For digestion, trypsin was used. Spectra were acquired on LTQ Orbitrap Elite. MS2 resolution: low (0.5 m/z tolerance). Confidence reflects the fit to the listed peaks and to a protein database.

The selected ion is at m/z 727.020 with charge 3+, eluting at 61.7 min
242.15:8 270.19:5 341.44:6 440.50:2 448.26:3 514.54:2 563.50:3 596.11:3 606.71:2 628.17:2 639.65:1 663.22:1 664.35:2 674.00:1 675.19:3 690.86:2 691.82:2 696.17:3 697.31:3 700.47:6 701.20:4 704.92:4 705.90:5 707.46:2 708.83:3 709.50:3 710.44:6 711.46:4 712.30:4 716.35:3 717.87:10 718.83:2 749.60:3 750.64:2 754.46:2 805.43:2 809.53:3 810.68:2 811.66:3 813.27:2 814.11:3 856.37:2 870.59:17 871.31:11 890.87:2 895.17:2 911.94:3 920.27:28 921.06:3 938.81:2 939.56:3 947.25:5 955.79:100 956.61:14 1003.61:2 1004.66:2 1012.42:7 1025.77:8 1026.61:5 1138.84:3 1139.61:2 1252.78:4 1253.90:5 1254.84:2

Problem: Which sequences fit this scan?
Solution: [Carbamidomethyl]-VLAVNQENERLMEEYER
Estimated confidence: fairly high, 85%

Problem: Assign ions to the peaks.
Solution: a2 at 242.15 | b2 at 270.19 | y8^2 at 563.50 | y11^2 at 749.60 | y12^2 at 813.27 | y13^2 at 870.59 | y14^2 at 920.27 | y15^2 at 955.79

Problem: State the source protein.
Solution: Alpha-actinin-2 (Actn2, Q9JI91), residues 272 to 288.

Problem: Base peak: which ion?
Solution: The m/z 955.79 peak is y15^2, meaning the last 15 residues (AVNQENERLMEEYER), charge 2+.

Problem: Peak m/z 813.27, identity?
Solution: What appears at m/z 813.27 is y12^2, namely the last 12 residues (QENERLMEEYER), charge 2+.